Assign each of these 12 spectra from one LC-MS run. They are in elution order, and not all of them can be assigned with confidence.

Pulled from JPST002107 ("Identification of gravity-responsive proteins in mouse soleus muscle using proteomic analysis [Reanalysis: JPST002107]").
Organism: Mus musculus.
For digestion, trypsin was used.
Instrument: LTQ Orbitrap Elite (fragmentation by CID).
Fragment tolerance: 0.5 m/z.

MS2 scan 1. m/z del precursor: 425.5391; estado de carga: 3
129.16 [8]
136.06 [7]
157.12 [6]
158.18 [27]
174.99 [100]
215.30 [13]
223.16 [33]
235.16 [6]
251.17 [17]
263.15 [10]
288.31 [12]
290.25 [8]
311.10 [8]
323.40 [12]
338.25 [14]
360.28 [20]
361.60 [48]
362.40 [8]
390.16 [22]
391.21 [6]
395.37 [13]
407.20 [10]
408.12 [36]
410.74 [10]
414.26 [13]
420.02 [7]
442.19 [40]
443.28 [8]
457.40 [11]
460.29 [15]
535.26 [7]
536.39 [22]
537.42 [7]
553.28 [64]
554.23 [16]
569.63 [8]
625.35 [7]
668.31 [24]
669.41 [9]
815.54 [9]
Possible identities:
- [Carbamidomethyl]-HKHFDQSYR (prob. 45%)
- HK[Carbamidomethyl]HFDQSYR (prob. 20%)
- H[Carbamidomethyl]KHFDQSYR (prob. 5%)
The site of the modification is ambiguous.
Assigned peaks (top candidate):
| m/z | ion |
|---|---|
| 174.99 | y1 |
| 338.25 | y2 |
| 553.28 | y4 |
| 668.31 | y5 |
| 815.54 | y6 |
| 408.12 | y6^2 |
| 460.29 | b3 |
| 361.60 | b5^2 |
| 157.12 | y1-18 |
| 158.18 | y1-17 |
| 407.20 | y3-18 |
| 535.26 | y4-18 |
| 442.19 | b3-18 |
| 136.06 | imm. Y |
| 554.23 | y4+i |
| 669.41 | y5+i |

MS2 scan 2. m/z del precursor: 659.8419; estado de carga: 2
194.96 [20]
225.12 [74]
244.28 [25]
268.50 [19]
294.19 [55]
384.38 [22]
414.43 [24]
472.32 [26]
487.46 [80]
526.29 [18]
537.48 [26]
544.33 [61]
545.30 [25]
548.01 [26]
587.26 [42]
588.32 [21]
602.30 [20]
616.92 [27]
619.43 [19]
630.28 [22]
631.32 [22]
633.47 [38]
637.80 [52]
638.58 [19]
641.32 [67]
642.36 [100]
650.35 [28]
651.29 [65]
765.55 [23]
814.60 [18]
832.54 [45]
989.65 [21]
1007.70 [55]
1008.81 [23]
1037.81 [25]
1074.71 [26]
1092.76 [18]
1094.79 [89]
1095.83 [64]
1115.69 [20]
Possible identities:
- SHSGK[Carbamidomethyl]YDLQVK (prob. 70%)
Assigned peaks:
| m/z | ion |
|---|---|
| 487.46 | y4 |
| 765.55 | y6 |
| 1007.70 | y8 |
| 1094.79 | y9 |
| 548.01 | y9^2 |
| 225.12 | b2 |
| 832.54 | b7 |
| 989.65 | y8-18 |
| 294.19 | b3-18 |
| 537.48 | b9^2 or b5-17 |
| 651.29 | parent-18^2 |
| 1008.81 | y8+i |
| 1095.83 | y9+i |

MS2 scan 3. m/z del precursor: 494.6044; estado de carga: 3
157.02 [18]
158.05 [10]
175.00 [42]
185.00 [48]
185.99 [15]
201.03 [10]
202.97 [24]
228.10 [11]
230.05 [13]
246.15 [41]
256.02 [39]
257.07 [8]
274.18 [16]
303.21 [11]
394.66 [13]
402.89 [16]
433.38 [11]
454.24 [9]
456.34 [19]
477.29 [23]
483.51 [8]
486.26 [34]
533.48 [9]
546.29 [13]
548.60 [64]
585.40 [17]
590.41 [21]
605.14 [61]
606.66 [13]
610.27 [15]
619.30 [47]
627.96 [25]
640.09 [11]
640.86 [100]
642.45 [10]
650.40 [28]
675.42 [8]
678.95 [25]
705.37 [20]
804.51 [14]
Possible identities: no peptide assigned

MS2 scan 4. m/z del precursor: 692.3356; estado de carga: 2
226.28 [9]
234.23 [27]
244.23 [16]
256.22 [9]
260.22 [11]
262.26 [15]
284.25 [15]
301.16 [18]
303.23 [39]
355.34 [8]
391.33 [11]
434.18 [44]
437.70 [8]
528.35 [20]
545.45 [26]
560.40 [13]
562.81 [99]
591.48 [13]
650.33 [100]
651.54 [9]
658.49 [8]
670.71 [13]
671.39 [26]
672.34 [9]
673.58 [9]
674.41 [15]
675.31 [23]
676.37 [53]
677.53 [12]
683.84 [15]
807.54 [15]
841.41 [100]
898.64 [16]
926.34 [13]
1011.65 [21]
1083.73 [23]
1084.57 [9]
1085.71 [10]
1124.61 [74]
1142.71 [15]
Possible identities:
- [Carbamyl]-KEFEMSNLQSK (prob. 20%)
- K[Carbamyl]EFEMSNLQSK (prob. 15%)
The site of the modification is ambiguous.
Assigned peaks (top candidate):
| m/z | ion |
|---|---|
| 234.23 | y2 |
| 676.37 | y6 |
| 807.54 | y7 |
| 1083.73 | y9 |
| 301.16 | b2 |
| 658.49 | y6-18 |
| 284.25 | b2-17 |
| 560.40 | b4-17 |
| 677.53 | y6+i |
| 1084.57 | y9+i |

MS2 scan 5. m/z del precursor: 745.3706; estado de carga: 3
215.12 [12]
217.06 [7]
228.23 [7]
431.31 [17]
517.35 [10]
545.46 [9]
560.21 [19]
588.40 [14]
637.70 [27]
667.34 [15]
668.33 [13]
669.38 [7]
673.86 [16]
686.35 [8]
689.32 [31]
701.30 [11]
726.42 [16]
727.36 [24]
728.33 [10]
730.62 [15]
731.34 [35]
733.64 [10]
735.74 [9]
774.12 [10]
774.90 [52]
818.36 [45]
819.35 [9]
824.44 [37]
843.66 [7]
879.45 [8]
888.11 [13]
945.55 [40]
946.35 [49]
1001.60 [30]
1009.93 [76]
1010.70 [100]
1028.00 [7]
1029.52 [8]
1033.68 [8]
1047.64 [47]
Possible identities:
- TLEDQVSELK[Carboxymethyl]SKEEEQQR (prob. 20%)
- TLEDQVSELKSK[Carboxymethyl]EEEQQR (prob. 20%)
The site of the modification is ambiguous.
Assigned peaks (top candidate):
| m/z | ion |
|---|---|
| 431.31 | y3 |
| 560.21 | y4 |
| 689.32 | y5 |
| 818.36 | y6 |
| 1033.68 | y8 |
| 667.34 | y10^2 |
| 731.34 | y11^2 |
| 774.90 | y12^2 |
| 824.44 | y13^2 |
| 1010.70 | y16^2 |
| 215.12 | b2 |
| 686.35 | b6 |
| 879.45 | y14-18^2 |
| 1001.60 | y16-18^2 |
| 517.35 | y8^2 or y12^3 |
| 946.35 | y7 or y15^2 |
| 819.35 | y6+i |

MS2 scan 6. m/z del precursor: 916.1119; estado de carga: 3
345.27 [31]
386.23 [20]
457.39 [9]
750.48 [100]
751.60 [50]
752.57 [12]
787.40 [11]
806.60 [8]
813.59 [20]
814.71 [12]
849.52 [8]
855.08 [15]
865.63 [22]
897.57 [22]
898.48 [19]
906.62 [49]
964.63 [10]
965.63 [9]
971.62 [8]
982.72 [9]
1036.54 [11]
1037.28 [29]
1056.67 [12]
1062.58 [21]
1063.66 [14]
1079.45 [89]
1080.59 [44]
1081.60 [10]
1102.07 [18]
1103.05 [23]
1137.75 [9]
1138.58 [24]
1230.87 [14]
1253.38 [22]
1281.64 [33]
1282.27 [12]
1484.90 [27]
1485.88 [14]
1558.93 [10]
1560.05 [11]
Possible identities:
- AITDAAMMAEELK[Carboxymethyl]KEQDTSAHLER (prob. 20%)
- AITDAAMMAEELKK[Carboxymethyl]EQDTSAHLER (prob. 20%)
The site of the modification is ambiguous.
Assigned peaks (top candidate):
| m/z | ion |
|---|---|
| 813.59 | y7 |
| 1056.67 | y9 |
| 750.48 | y12^2 |
| 971.62 | y16^2 |
| 1037.28 | y17^2 |
| 1281.64 | y22^2 |
| 855.08 | y22^3 |
| 787.40 | b8-18 |
| 814.71 | y7+i |

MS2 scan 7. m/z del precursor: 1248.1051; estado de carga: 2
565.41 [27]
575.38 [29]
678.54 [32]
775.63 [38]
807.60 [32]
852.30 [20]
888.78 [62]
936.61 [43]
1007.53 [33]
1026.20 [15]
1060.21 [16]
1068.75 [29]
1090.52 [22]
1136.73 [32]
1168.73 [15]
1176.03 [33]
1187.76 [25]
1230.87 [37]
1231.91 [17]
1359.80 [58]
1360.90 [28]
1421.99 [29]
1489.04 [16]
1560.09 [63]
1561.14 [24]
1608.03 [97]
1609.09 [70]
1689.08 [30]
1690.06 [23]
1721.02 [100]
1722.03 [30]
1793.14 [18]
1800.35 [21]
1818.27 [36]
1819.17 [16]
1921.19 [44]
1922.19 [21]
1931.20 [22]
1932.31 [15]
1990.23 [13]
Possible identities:
- [Carbamidomethyl]-IQHELEEAEERADIAESQVNK (prob. 30%)
- [Carbamidomethyl]-LQHELEEAEERADIAESQVNK (prob. 30%)
- IQH[Carbamidomethyl]ELEEAEERADIAESQVNK (prob. 10%)
Assigned peaks (top candidate):
| m/z | ion |
|---|---|
| 575.38 | y5 |
| 775.63 | y7 |
| 888.78 | y8 |
| 1230.87 | y11 |
| 1359.80 | y12 |
| 1489.04 | y13 |
| 1560.09 | y14 |
| 1689.08 | y15 |
| 1818.27 | y16 |
| 1931.20 | y17 |
| 565.41 | b4 |
| 678.54 | b5 |
| 807.60 | b6 |
| 936.61 | b7 |
| 1007.53 | b8 |
| 1136.73 | b9 |
| 1421.99 | b11 |
| 1608.03 | b13 |
| 1721.02 | b14 |
| 1921.19 | b16 |
| 1068.75 | b18^2 |
| 852.30 | b14-18^2 |
| 1990.23 | b17-18 |
| 1231.91 | y11+i |
| 1360.90 | y12+i |
| 1561.14 | y14+i |
| 1609.09 | b13+i |
| 1690.06 | y15+i |
| 1722.03 | b14+i |
| 1819.17 | y16+i |
| 1922.19 | b16+i |
| 1932.31 | y17+i |

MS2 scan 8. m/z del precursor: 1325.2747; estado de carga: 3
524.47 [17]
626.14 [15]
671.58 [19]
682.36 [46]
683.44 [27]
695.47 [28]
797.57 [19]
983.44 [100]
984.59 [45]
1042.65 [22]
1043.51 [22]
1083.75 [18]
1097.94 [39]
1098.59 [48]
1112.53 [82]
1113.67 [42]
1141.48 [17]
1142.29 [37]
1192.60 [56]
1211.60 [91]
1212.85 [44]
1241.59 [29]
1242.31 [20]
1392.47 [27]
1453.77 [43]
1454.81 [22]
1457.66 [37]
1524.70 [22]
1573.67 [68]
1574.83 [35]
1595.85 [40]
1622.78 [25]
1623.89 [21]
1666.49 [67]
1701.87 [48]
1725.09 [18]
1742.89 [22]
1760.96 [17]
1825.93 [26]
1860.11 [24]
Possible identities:
- QQEGEASSQDMTAQ[Deamidated]VTSPSGKTEAAEIVEGEDSAYSVR (prob. 45%)
- QQEGEASSQDMTAQVTSPSGKTEAAEIVEGEDSAYSVR at M+1 (prob. 20%)
- QQEGEASSQ[Deamidated]DMTAQVTSPSGKTEAAEIVEGEDSAYSVR (prob. 5%)
Assigned peaks (top candidate):
| m/z | ion |
|---|---|
| 524.47 | y4 |
| 682.36 | y6 |
| 797.57 | y7 |
| 983.44 | y9 |
| 1112.53 | y10 |
| 1211.60 | y11 |
| 1453.77 | y13 |
| 1595.85 | y15 |
| 1825.93 | y17 |
| 1097.94 | y21^2 |
| 1141.48 | y22^2 |
| 1241.59 | y24^2 |
| 1392.47 | y27^2 |
| 1457.66 | y28^2 |
| 1622.78 | y31^2 |
| 1666.49 | y32^2 |
| 1701.87 | y33^2 |
| 1043.51 | b10-17 |
| 1573.67 | b15-18 |
| 1524.70 | y14 or b30^2 |
| 984.59 | y9+i |
| 1113.67 | y10+i |
| 1454.81 | y13+i |
| 1574.83 | b15-18+i |

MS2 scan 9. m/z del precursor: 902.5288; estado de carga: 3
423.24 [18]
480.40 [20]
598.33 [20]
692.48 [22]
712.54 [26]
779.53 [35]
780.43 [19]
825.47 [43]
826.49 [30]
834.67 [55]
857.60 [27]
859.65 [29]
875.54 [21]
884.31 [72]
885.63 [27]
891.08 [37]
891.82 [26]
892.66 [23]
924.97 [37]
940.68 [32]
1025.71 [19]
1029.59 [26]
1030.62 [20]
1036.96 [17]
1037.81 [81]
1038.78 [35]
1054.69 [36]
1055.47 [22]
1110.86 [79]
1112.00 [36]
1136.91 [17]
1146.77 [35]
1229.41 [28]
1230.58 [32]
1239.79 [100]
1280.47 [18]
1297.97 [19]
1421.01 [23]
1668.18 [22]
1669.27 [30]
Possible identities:
- KVGEALN[Deamidated]LVIPFQGKPRPQVVWTK (prob. 85%)
Protein: Myosin-binding protein C, fast-type (Mybpc2, Q5XKE0); Protein's organism: Mus musculus; Residues whose order the peaks leave open: K1-V2, G3-E4, A5-L6, N7-L8, P11-F12, Q13-K15, P16-R17, P18-Q19, W22-K24
Assigned peaks:
| m/z | ion |
|---|---|
| 857.60 | y7 |
| 1110.86 | y9 |
| 712.54 | y12^2 |
| 1668.18 | y14 |
| 834.67 | y14^2 |
| 891.08 | y15^2 |
| 940.68 | y16^2 |
| 1054.69 | y18^2 |
| 1146.77 | y20^2 |
| 1239.79 | y22^2 |
| 598.33 | b6 |
| 924.97 | b17^2 |
| 1037.81 | b19^2 |
| 692.48 | b19^3 |
| 1136.91 | b21^2 |
| 1280.47 | b23^2 or y23-18^2 |
| 1112.00 | y9+i |

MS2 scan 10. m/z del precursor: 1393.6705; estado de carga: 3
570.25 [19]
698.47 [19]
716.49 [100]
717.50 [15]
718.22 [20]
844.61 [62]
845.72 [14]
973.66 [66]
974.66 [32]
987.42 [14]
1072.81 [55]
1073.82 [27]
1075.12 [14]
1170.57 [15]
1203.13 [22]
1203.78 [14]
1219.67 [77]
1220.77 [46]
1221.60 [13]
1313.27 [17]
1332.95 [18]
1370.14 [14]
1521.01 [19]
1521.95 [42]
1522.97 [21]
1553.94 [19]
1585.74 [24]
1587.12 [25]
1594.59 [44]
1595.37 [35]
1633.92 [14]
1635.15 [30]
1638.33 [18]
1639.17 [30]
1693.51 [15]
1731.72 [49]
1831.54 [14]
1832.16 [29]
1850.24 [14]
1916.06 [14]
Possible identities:
- DSEWSLGESPAGGEEQDKQN[Deamidated]ANSQLSTLFVEKPQTGSVK (prob. 25%)
- DSEWSLGESPAGGEEQDKQNAN[Deamidated]SQLSTLFVEKPQTGSVK (prob. 25%)
- DSEWSLGESPAGGEEQDKQNANSQ[Deamidated]LSTLFVEKPQTGSVK (prob. 10%)
The site of the modification is ambiguous.
Assigned peaks (top candidate):
| m/z | ion |
|---|---|
| 716.49 | y7 |
| 844.61 | y8 |
| 973.66 | y9 |
| 1072.81 | y10 |
| 1219.67 | y11 |
| 1332.95 | y12 |
| 1521.01 | y14 |
| 1633.92 | y15 |
| 1075.12 | y20^2 |
| 1203.13 | y22^2 |
| 1638.33 | y31^2 |
| 1731.72 | y33^2 |
| 1831.54 | y35^2 |
| 718.22 | b6 |
| 698.47 | y7-18 |
| 1594.59 | y30^2 or b30-18^2 |
| 717.50 | y7+i |
| 845.72 | y8+i |
| 974.66 | y9+i |
| 1220.77 | y11+i |

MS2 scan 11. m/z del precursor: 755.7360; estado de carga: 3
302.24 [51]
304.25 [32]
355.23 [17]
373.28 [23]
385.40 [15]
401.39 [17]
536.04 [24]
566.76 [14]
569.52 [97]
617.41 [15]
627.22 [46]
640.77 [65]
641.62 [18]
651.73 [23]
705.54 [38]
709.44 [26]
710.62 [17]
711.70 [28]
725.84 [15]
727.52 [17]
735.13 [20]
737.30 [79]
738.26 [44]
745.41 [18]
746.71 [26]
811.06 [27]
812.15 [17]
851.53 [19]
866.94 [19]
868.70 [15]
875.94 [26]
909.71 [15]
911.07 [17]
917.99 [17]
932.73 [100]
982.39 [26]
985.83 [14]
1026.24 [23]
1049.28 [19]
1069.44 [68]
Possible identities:
- MGLVDQ[Deamidated]LVEPLGPGIKSPEER (prob. 25%)
Assigned peaks:
| m/z | ion |
|---|---|
| 304.25 | y2 |
| 617.41 | y5 |
| 745.41 | y6 |
| 1069.44 | y10 |
| 640.77 | y12^2 |
| 811.06 | y15^2 |
| 875.94 | y16^2 |
| 932.73 | y17^2 |
| 982.39 | y18^2 |
| 302.24 | b3 |
| 401.39 | b4 |
| 868.70 | b17^2 |
| 727.52 | y6-18 |
| 373.28 | y6^2 or a4 |
| 627.22 | b12^2 or b6-18 |

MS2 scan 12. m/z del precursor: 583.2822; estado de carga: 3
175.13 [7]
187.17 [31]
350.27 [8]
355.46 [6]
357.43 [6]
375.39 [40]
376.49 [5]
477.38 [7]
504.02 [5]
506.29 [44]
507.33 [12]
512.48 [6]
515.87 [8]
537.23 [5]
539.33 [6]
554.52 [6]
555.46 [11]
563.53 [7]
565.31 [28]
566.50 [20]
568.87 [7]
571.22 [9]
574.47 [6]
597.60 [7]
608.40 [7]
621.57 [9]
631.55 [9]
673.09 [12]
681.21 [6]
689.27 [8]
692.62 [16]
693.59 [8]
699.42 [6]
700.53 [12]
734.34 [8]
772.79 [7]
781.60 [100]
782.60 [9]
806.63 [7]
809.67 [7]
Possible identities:
- SVYEKM[Carbamidomethyl]FNWMVTR (prob. 40%)
- SVYEK[Carbamidomethyl]MFNWMVTR (prob. 25%)
- SVYE[Carbamidomethyl]KMFNWMVTR (prob. 5%)
The site of the modification is ambiguous.
Assigned peaks (top candidate):
| m/z | ion |
|---|---|
| 175.13 | y1 |
| 375.39 | y3 |
| 506.29 | y4 |
| 692.62 | y5 |
| 806.63 | y6 |
| 477.38 | y7^2 |
| 571.22 | y8^2 |
| 781.60 | y11^2 |
| 187.17 | b2 |
| 350.27 | b3 |
| 376.49 | y3+i |
| 507.33 | y4+i |
| 693.59 | y5+i |